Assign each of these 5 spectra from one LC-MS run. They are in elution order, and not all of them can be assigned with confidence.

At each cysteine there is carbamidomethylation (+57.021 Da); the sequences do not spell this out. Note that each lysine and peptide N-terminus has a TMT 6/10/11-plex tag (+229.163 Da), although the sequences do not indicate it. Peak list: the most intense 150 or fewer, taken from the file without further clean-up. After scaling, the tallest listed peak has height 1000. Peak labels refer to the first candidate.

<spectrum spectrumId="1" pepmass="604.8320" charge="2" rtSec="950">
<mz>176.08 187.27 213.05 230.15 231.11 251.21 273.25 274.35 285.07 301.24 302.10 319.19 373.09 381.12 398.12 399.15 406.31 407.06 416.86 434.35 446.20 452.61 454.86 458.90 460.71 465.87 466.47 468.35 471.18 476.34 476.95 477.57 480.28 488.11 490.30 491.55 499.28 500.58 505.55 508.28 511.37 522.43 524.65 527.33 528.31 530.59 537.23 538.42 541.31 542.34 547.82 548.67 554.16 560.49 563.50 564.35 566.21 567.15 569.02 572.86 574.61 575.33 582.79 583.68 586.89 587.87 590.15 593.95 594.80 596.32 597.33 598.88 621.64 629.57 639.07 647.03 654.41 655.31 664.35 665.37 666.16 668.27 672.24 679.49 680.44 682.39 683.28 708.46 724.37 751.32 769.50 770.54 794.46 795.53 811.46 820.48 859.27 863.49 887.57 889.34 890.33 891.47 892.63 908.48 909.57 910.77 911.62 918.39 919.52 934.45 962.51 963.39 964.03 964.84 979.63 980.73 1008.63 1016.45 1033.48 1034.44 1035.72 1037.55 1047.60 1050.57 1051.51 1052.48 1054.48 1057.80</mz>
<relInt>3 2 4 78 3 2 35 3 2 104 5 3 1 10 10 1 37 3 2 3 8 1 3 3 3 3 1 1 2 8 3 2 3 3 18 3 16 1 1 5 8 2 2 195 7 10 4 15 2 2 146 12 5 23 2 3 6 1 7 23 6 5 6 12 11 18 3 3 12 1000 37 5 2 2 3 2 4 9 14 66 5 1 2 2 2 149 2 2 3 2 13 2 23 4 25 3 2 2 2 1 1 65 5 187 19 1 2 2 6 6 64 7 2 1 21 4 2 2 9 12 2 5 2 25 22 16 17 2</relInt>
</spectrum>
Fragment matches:
- 230.15: y2+
- 273.25: a1+
- 301.24: b1+ or y3+
- 527.33: b3+
- 528.31: b3+ iso1
- 596.32: prec-H2O++
- 665.37: y6-NH3+
- 682.39: y6+
- 683.28: y6+ iso1
- 908.48: y8+
- 909.57: y8+ iso1
- 962.51: b7-NH3+
- 963.39: b7-NH3+ iso1
- 979.63: b7+
- 980.73: b7+ iso1
Sequence: APEQRPAPN (high, 99%)
Modifications: only the fixed ones; Error: -1.5 ppm; Matched intensity: 68%

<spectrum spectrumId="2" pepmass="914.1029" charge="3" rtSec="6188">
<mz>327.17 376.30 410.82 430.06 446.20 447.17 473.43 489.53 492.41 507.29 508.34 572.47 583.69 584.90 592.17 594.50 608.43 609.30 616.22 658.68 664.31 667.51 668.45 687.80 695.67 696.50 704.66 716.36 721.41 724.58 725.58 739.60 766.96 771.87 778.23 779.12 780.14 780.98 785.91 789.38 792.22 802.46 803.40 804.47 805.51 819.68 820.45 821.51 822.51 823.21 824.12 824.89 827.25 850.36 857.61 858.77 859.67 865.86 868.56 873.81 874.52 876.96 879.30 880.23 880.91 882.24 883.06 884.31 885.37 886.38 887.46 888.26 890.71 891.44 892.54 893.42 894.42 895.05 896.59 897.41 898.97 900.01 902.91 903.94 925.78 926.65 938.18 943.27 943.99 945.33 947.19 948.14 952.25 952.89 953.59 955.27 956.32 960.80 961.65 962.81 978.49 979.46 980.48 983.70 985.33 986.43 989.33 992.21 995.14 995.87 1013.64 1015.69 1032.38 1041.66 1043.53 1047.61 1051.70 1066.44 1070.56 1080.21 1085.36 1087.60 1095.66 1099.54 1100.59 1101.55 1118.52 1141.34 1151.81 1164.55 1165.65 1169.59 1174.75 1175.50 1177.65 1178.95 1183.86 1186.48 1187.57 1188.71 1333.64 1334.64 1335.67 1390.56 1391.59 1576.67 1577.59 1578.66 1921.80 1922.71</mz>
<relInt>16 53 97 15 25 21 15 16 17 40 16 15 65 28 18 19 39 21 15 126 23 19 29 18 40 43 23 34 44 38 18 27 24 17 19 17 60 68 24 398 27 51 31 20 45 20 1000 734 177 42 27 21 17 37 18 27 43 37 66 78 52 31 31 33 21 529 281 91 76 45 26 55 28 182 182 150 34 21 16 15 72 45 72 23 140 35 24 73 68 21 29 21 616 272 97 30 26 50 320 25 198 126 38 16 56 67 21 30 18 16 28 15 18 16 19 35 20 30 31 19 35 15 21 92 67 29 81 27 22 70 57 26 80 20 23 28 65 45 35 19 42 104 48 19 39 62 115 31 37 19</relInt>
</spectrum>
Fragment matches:
- 376.30: y1+
- 410.82: y5++
- 507.29: y2+
- 508.34: y2+ iso1
- 608.43: y3+
- 609.30: y3+ iso1
- 721.41: b4+
- 802.46: y5-H2O+
- 820.45: y5+
- 882.24: b13++
- 891.44: y6+
- 925.78: b14++
- 952.25: b15-H2O++
- 978.49: y7+
- 979.46: y7+ iso1
- 1099.54: b7+
- 1100.59: b7+ iso1
- 1164.55: y8+
- 1165.65: y8+ iso1
- 1174.75: y19++
- 1186.48: b8+
- 1187.57: b8+ iso1
- 1333.64: b9+
- 1576.67: b12+
Sequence: YVNN[+0.9840]YTNSFGGEWSAPDTMK (low, 50%) or YVN[+0.9840]NYTNSFGGEWSAPDTMK (low, 45%)

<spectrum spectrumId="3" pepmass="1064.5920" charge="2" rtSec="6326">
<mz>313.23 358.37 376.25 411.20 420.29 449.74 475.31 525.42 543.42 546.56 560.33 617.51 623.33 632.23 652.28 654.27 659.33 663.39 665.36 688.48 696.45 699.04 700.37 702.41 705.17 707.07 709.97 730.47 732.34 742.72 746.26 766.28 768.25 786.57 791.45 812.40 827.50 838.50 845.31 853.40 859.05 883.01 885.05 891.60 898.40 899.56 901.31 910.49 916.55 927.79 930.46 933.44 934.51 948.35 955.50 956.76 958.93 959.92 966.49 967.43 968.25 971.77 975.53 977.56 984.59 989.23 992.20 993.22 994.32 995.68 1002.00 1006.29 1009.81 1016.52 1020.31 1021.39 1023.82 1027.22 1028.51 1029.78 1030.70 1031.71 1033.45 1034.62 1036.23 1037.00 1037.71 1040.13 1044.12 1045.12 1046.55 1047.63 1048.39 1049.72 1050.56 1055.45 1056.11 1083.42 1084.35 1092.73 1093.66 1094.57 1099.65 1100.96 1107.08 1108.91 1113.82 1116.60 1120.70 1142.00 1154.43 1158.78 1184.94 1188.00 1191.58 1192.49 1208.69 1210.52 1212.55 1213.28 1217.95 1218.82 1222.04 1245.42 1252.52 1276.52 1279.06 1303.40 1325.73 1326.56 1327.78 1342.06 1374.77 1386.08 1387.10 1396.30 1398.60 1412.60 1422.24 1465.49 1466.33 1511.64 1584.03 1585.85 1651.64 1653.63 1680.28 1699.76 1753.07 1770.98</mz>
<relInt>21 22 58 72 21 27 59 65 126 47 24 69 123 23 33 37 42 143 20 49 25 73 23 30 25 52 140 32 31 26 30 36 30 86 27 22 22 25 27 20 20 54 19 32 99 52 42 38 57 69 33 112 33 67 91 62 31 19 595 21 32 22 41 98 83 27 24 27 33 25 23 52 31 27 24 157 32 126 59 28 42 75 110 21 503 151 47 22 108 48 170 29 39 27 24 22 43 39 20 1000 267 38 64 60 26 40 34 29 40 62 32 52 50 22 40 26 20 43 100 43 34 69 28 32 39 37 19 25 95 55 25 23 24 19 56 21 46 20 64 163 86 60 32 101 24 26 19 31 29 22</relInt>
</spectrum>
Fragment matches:
- 376.25: y1+
- 411.20: b2-H2O+
- 475.31: y2+
- 525.42: b3-H2O+
- 543.42: b3+
- 617.51: y4+
- 623.33: b4-NH3+
- 730.47: y5+
- 898.40: y6-H2O+
- 916.55: y6+
- 1029.78: y7+
- 1158.78: y8+
- 1212.55: b9+
- 1374.77: y10+
- 1398.60: b10+
- 1511.64: b11+
- 1585.85: y12+
- 1770.98: y14+
Sequence: QANPNSEEIWLAAVK (fairly high, 90%)
Modifications: only the fixed ones; Error: -1.7 ppm; Matched intensity: 13%

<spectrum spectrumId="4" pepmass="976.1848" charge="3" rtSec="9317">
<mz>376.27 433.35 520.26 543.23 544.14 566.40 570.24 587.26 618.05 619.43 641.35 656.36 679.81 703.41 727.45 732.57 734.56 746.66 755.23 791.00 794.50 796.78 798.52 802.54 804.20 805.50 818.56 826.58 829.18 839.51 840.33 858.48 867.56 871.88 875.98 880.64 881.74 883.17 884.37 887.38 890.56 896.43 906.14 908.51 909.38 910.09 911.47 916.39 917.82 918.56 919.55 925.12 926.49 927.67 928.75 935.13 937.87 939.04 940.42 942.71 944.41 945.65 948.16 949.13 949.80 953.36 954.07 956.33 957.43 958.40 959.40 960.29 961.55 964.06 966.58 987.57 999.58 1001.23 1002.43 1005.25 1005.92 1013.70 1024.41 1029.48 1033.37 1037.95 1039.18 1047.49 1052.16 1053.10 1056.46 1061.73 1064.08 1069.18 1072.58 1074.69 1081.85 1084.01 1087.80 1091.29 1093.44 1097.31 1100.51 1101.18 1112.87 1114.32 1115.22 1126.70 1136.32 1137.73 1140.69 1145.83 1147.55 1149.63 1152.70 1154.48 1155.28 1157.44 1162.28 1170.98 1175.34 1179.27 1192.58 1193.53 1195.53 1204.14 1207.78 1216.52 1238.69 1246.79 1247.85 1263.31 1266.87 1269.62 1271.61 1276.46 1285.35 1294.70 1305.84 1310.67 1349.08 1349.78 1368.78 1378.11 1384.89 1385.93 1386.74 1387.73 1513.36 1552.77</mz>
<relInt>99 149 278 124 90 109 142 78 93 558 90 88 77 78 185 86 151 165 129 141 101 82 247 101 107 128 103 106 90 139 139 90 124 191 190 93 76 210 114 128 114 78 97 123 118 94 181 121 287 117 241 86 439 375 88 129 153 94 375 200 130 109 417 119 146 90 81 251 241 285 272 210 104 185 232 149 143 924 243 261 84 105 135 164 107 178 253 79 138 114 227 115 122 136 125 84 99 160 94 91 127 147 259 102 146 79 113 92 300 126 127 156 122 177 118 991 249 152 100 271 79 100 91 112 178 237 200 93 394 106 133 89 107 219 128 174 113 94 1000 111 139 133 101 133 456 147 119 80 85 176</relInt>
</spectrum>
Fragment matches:
- 376.27: y1+
- 433.35: y2+
- 520.26: y3+
- 543.23: b3+
- 619.43: y4+
- 656.36: b4+
- 727.45: b5+
- 734.56: y5+
- 798.52: b6+
- 805.50: y6+
- 858.48: y14++
- 918.56: y7+
- 926.49: b7+
- 940.42: b16++
- 1001.23: y17++
- 1005.25: b17++
- 1047.49: y8+
- 1061.73: b18++
- 1097.31: b19++
- 1136.32: y20++
- 1154.48: b20++
- 1204.14: b21++
- 1238.69: b22-H2O++
- 1247.85: b22++
- 1269.62: y10+
- 1305.84: y23++
- 1368.78: y11+
- 1552.77: y13+
Sequence: SPELAAQPSTYLAVAEELADVSGK plus a sodium ion in place of a proton (+21.982 Da), site not determined (fairly high, 90%)

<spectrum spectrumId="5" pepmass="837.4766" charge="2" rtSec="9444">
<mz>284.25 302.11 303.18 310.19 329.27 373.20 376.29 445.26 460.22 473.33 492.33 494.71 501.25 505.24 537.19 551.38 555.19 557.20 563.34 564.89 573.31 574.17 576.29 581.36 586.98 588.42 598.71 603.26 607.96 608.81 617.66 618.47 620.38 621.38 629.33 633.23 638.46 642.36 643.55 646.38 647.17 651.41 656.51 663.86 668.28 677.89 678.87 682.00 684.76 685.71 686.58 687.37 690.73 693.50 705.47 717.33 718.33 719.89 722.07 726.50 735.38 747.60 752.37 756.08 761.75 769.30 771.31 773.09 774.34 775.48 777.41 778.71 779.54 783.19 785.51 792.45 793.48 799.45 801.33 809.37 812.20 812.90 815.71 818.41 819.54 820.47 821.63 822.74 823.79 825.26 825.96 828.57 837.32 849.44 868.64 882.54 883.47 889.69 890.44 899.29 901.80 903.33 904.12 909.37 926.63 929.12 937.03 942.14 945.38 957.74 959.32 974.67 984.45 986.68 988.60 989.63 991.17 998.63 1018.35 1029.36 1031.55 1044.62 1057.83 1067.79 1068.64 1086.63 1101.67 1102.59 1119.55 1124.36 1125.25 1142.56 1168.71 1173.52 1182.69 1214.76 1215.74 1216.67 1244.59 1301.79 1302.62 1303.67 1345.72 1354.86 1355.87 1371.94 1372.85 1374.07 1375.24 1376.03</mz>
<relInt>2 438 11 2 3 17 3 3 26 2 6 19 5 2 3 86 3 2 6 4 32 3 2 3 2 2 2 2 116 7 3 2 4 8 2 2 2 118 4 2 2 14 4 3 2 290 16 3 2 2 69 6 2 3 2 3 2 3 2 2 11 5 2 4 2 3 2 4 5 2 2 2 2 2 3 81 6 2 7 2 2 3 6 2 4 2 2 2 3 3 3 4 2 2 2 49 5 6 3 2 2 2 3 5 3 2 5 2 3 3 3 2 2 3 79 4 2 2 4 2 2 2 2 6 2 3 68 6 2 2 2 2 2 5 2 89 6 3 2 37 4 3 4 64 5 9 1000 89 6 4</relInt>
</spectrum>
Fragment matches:
- 302.11: y2+
- 460.22: y4+
- 573.31: y5+
- 574.17: y5+ iso1
- 686.58: y6+
- 792.45: b6+
- 793.48: b6+ iso1
- 882.54: y8+
- 883.47: y8+ iso1
- 988.60: b8+
- 989.63: b8+ iso1
- 1101.67: b9+
- 1102.59: b9+ iso1
- 1214.76: b10+
- 1215.74: b10+ iso1
- 1301.79: b11+
- 1302.62: b11+ iso1
- 1354.86: b12-H2O+
- 1355.87: b12-H2O+ iso1
- 1372.85: b12+
Sequence: VTASGFPVILSAPW (fairly high, 90%)
Modifications: only the fixed ones; Error: -0.3 ppm; Matched intensity: 65%

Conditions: The sample comes from Homo sapiens. Conditions of this sample: fraction: 5. Digestion: trypsin. Measured on Orbitrap Fusion Lumos (CID). Fragments were measured at unit resolution, so match them within 0.5 m/z.